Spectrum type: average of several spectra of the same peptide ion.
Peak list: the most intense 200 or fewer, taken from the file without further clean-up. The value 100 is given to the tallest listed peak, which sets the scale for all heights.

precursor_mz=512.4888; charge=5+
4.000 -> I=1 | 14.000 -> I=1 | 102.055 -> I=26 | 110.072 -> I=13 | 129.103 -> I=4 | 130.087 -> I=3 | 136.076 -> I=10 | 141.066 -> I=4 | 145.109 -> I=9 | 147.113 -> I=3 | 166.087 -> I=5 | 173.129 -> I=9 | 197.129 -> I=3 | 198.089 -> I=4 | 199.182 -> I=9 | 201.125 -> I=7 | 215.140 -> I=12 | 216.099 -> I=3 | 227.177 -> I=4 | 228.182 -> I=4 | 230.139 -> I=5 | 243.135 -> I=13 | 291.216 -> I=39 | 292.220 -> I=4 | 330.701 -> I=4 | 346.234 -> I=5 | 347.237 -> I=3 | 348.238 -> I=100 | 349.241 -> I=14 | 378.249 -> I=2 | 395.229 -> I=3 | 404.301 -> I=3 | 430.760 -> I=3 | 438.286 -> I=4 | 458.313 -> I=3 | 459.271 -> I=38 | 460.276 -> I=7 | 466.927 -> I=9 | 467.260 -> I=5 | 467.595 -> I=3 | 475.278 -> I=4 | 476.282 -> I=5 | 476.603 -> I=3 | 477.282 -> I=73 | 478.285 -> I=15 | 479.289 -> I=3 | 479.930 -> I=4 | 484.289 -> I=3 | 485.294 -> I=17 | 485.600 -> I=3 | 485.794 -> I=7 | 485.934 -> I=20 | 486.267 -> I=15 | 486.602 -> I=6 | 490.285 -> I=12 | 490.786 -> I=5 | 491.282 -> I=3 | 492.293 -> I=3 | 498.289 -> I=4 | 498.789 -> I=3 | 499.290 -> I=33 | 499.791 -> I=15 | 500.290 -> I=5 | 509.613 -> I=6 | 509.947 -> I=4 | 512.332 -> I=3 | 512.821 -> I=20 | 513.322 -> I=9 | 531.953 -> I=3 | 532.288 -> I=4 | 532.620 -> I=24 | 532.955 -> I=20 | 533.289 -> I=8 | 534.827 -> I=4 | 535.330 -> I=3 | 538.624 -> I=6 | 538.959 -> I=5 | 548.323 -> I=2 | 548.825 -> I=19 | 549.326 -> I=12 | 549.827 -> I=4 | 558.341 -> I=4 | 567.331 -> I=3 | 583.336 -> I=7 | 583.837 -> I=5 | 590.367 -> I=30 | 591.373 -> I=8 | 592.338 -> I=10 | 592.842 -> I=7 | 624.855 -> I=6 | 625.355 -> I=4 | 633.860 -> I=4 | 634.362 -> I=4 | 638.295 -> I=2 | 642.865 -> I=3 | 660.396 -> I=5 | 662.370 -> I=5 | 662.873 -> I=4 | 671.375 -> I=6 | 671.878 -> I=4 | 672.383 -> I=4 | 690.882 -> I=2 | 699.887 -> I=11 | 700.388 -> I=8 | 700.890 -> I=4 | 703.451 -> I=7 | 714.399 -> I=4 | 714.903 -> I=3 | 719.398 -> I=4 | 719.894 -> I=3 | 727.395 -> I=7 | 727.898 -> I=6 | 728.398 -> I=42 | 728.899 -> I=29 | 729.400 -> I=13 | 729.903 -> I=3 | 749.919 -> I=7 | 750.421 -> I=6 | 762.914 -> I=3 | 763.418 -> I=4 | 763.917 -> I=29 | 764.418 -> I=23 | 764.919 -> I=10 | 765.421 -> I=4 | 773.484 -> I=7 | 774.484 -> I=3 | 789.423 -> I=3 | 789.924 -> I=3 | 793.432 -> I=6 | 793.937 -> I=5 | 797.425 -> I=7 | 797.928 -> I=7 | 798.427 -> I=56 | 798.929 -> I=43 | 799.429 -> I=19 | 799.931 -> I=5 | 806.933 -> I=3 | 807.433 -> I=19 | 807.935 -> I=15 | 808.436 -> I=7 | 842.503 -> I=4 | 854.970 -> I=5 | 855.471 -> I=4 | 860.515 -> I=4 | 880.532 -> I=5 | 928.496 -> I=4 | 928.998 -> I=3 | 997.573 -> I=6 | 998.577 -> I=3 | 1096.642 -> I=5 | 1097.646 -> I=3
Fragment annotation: 291.216 y1, 348.238 y2, 477.282 y3, 590.367 y4, 703.451 y5, 660.396 b3, 330.701 b3 2+, 773.484 b4, 860.515 b5, 430.760 b5 2+, 997.573 b6, 499.290 b6 2+, 1096.642 b7, 548.825 b7 2+, 592.338 b8 2+, 395.229 b8 3+, 642.865 b9 2+, 671.375 b10 2+, 699.887 b11 2+, 466.927 b11 3+, 728.398 b12 2+, 485.934 b12 3+, 763.917 b13 2+, 509.613 b13 3+, 807.433 b14 2+, 538.624 b14 3+, 928.496 b16 2+, 459.271 y3-H2O, 230.139 y3-H2O 2+, 842.503 b5-H2O, 490.285 b6-H2O 2+, 583.336 b8-H2O 2+, 633.860 b9-H2O 2+, 662.370 b10-H2O 2+, 690.882 b11-H2O 2+, 719.398 b12-H2O 2+, 798.427 b14-H2O 2+, 854.970 b15-H2O 2+, 173.129 int. IS-CO, 198.089 int. TGG-H2O, 199.182 int. LL-CO, 201.125 int. IS, 215.140 int. EI-CO, 216.099 int. TGG, 227.177 int. LL, 243.135 int. EI, 102.055 Imm-E, 110.072 Imm-H, 145.109 intact tag, 292.220 y1 13C, 349.241 y2 13C, 460.276 y3-H2O 13C, 467.260 b11 3+ 13C, 467.595 b11 3+ 13C2, 478.285 y3 13C, 479.289 y3 13C2, 486.267 b12 3+ 13C, 486.602 b12 3+ 13C2, 490.786 b6-H2O 2+ 13C, 491.282 b6-H2O 2+ 13C2, 499.791 b6 2+ 13C, 500.290 b6 2+ 13C2, 509.947 b13 3+ 13C, 538.959 b14 3+ 13C, 549.326 b7 2+ 13C, 549.827 b7 2+ 13C2, 583.837 b8-H2O 2+ 13C, 591.373 y4 13C, 592.842 b8 2+ 13C, 634.362 b9-H2O 2+ 13C, 662.873 b10-H2O 2+ 13C, 671.878 b10 2+ 13C, 672.383 b10 2+ 13C2, 700.388 b11 2+ 13C, 700.890 b11 2+ 13C2, 719.894 b12-H2O 2+ 13C, 728.899 b12 2+ 13C, 729.400 b12 2+ 13C2, 729.903 b12 2+ 13C3, 764.418 b13 2+ 13C, 764.919 b13 2+ 13C2, 765.421 b13 2+ 13C3, 774.484 b4 13C, 798.929 b14-H2O 2+ 13C, 799.429 b14-H2O 2+ 13C2, 799.931 b14-H2O 2+ 13C3, 807.935 b14 2+ 13C, 808.436 b14 2+ 13C2, 855.471 b15-H2O 2+ 13C, 928.998 b16 2+ 13C, 998.577 b6 13C, 1097.646 b7 13C
Putative peptide: (+144.10)-K(+144.10)NEISHVSTGGGASLELLEGK(+144.10), very high, 99%
Modified residues: an iTRAQ 4-plex tag on the N-terminus, an iTRAQ 4-plex tag on K1 and an iTRAQ 4-plex tag on K21 | Formula: C102[13C]9H188N29[15N]3O36 | Matched intensity: 78% | Cleavages seen: 17 of 20 | Order not fixed by the main ion series: K1-E3, L15-E16

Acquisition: Taxon: Plasmodium falciparum. The technique used to fragment the peptides was HCD.